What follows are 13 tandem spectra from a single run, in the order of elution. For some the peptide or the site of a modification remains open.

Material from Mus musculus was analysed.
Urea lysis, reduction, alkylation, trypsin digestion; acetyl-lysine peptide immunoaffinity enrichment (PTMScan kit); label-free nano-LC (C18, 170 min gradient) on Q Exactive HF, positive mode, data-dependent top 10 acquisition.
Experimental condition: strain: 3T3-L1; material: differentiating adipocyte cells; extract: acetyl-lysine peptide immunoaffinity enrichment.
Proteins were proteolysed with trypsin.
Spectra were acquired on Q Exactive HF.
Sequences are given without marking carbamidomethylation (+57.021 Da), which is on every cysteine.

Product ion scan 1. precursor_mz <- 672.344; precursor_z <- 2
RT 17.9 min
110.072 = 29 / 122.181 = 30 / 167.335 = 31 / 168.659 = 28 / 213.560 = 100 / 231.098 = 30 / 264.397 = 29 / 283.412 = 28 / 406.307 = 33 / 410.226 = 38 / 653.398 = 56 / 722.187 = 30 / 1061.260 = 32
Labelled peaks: y6 = 653.398, b2 = 231.098
Hits:
1. TENSTSAPAAK(ac)PK - 0.55
2. TENSTSAPAAKPK(ac) - 0.05
Precursor neutral mass: 1342.673 Da

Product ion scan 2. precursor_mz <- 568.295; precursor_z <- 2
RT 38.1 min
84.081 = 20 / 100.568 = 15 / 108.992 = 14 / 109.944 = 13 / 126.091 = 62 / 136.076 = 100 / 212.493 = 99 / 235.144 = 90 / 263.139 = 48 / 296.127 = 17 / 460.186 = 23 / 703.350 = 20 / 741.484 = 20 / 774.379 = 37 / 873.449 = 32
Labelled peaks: Imm-Y = 136.076, a2 = 235.144, Imm-K(ac)-NH3 = 126.091, b2 = 263.139, y6 = 774.379, y7 = 873.449, internal CK(ac)E = 460.186, Imm-K-NH3 = 84.081, y5 = 703.350
Hits:
1. YVVACK(ac)EPK - 0.70
2. YVVACKEPK(ac) - 0.20
Precursor neutral mass: 1134.575 Da

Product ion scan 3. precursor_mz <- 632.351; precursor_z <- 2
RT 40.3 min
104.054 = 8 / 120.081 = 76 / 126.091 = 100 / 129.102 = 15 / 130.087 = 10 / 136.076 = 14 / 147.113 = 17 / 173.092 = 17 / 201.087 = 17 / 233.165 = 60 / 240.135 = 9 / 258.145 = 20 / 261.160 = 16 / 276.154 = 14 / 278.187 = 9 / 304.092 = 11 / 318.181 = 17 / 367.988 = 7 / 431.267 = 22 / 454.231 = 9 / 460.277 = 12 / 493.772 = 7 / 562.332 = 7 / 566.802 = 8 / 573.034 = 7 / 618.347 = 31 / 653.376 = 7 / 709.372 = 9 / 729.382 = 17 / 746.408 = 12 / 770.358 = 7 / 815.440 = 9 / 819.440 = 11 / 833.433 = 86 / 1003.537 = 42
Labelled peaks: Imm-K(ac)-NH3 = 126.091, y8 = 833.433, Imm-F = 120.081, a2 = 233.165, y9 = 1003.537, y6 = 618.347, b3 = 431.267, y2-H2O = 258.145, y7-NH3 = 729.382, y1 = 147.113, internal TA = 173.092, internal FK(ac) = 318.181, b2 = 261.160, y1-H2O = 129.102, y2 = 276.154, y4 = 460.277, y7 = 746.408, y1-NH3 = 130.087, y8-H2O = 815.440, y10-H2O++ = 566.802
Hits:
1. IFK(ac)SQGTALEK - 0.99
Intensity explained: 81%; Backbone bonds with an ion: 7 of 10; Precursor neutral mass: 1262.687 Da

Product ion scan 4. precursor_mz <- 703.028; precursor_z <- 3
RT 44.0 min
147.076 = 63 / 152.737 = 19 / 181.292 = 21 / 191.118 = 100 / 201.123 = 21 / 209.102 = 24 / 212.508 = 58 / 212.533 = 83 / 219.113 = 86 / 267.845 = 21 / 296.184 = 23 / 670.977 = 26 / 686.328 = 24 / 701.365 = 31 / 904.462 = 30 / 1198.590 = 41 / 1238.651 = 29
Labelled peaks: a2 = 191.118, b2 = 219.113, y1 = 147.076, b11 = 1238.651
Hits:
1. AFLSSPEHVNRPINGNGK(ac)Q - 0.60
Precursor neutral mass: 2106.062 Da

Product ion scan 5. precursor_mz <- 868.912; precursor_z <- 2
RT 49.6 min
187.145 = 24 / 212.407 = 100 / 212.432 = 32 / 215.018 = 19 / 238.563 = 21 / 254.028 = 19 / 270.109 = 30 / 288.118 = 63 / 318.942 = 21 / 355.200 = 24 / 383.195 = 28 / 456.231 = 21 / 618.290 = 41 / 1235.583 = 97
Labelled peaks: y9 = 1235.583, b3 = 288.118, y9++ = 618.290, b3-H2O = 270.109, b4-H2O = 383.195
Hits:
1. ADTLTPEECQQFK(ac)K - 0.55
2. ADTLTPEECQQFKK(ac) - 0.05
Precursor neutral mass: 1735.809 Da

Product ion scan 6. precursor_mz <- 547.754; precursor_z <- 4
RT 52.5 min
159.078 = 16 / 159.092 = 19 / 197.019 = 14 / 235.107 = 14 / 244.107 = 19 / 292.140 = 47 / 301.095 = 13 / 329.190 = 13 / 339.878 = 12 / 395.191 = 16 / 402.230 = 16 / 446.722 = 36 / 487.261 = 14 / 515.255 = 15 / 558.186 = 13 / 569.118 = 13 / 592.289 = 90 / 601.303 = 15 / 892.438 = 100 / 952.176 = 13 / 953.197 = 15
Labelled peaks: y9 = 892.438, y12++ = 592.289, internal PGH = 292.140, y9++ = 446.722, internal GW = 244.107, Imm-W = 159.092, b2 = 159.078, y12+++ = 395.191, y10++ = 515.255, y6 = 601.303, y5 = 487.261, y3 = 329.190, b3-H2O = 301.095
Hits:
1. GTCAGWMAGIPGHPGHNGTPGR - 0.90
Intensity explained: 79%; Backbone bonds with an ion: 7 of 21; Precursor neutral mass: 2186.987 Da

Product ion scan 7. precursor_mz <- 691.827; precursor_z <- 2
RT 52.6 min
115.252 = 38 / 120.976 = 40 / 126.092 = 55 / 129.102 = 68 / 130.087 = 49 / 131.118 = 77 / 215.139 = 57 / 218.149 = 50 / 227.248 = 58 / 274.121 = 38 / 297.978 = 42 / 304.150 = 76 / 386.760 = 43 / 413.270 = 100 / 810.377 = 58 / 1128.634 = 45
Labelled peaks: y1-H2O = 129.102, y7 = 810.377, Imm-K(ac)-NH3 = 126.092, y2 = 218.149, y1-NH3 = 130.087, b2 = 274.121
Hits:
1. LCEK(ac)MAQFDAK - 0.90
Intensity explained: 36%; Backbone bonds with an ion: 3 of 10; Precursor neutral mass: 1381.639 Da

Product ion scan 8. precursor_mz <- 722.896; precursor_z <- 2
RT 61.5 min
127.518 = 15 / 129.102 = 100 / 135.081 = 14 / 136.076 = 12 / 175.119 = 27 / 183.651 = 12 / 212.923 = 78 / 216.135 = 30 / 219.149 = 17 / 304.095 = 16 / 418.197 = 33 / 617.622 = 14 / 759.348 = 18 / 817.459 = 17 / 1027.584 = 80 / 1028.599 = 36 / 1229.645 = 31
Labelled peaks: y8 = 1027.584, b4 = 418.197, y10 = 1229.645, b2 = 216.135, y1 = 175.119, y6 = 817.459
Hits:
1. SKSDPIMLLK(ac)DR - 0.90
Intensity explained: 40%; Backbone bonds with an ion: 4 of 11; Precursor neutral mass: 1443.777 Da

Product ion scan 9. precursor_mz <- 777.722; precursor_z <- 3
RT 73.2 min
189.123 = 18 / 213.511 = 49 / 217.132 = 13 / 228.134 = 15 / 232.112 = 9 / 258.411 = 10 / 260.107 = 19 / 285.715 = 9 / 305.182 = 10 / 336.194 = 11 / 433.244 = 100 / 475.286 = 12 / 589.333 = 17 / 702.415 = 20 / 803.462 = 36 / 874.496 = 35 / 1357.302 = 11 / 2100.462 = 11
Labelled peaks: y7 = 803.462, y8 = 874.496, y6 = 702.415, b2 = 260.107, y5 = 589.333, y4 = 475.286, y3 = 305.182, a2 = 232.112
Hits:
1. VCIDSEHSSDTLLATLNK(ac)TGK - 0.90
Intensity explained: 39%; Backbone bonds with an ion: 7 of 20; Precursor neutral mass: 2330.144 Da

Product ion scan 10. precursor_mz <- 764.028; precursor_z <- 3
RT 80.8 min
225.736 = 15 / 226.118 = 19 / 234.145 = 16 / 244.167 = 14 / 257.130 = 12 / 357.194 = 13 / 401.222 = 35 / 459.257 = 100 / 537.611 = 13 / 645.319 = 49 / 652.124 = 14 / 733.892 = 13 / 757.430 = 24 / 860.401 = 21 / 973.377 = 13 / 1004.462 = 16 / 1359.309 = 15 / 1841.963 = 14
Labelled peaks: y4 = 459.257, y6 = 645.319, b3 = 401.222, y8 = 860.401, internal PQ = 226.118, y2 = 234.145, y10 = 1004.462, internal K(ac)W = 357.194
Hits:
1. MVK(ac)WGLGLDDEGSSQGEPQSK - 0.90
Intensity explained: 65%; Backbone bonds with an ion: 6 of 20; Precursor neutral mass: 2289.062 Da

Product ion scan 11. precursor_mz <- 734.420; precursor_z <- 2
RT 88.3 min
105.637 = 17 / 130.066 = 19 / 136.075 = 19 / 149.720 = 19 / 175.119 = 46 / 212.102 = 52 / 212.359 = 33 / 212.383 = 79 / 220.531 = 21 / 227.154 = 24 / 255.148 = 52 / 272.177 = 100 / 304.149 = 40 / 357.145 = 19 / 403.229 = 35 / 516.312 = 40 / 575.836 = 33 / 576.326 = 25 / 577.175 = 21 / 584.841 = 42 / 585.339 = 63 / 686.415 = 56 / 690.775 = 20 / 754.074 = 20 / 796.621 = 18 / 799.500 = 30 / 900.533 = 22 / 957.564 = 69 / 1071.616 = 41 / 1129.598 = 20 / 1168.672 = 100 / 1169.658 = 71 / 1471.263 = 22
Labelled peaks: y10 = 1168.672, a2 = 272.177, y8 = 957.564, y5 = 686.415, internal PN = 212.102, y1 = 175.119, y10++ = 584.841, y9 = 1071.616, y4 = 516.312, y3 = 403.229, y10-H2O++ = 575.836, y6 = 799.500, y10-NH3++ = 576.326, y7 = 900.533
Hits:
1. WLPNGTLK(ac)IIDR - 0.99
Intensity explained: 54%; Backbone bonds with an ion: 9 of 11; Precursor neutral mass: 1466.825 Da

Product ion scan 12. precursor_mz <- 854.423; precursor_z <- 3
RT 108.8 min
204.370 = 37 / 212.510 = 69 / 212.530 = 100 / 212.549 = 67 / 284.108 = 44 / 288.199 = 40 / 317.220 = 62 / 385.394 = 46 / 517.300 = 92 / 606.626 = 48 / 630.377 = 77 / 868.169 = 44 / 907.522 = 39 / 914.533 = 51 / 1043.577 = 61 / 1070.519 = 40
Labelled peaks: y5 = 517.300, y3 = 317.220, y9 = 1043.577, y8 = 914.533
Hits:
1. WNTDNTLGTEISWENK(ac)LAEGLK - 0.60
Precursor neutral mass: 2560.247 Da

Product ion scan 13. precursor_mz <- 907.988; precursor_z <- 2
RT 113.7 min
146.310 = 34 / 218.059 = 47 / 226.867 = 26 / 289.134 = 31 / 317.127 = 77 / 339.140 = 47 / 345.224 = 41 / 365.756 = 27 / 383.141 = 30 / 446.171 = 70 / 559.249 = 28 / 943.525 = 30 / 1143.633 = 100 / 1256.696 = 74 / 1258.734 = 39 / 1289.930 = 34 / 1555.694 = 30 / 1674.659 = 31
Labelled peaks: y10 = 1143.633, b3 = 317.127, b4 = 446.171, b2 = 218.059, y3 = 345.224, a3 = 289.134, y8 = 943.525, b5 = 559.249
Hits:
1. CGVEIISLK(ac)ALEDLGR - 0.90
Intensity explained: 53%; Backbone bonds with an ion: 7 of 15; Precursor neutral mass: 1813.961 Da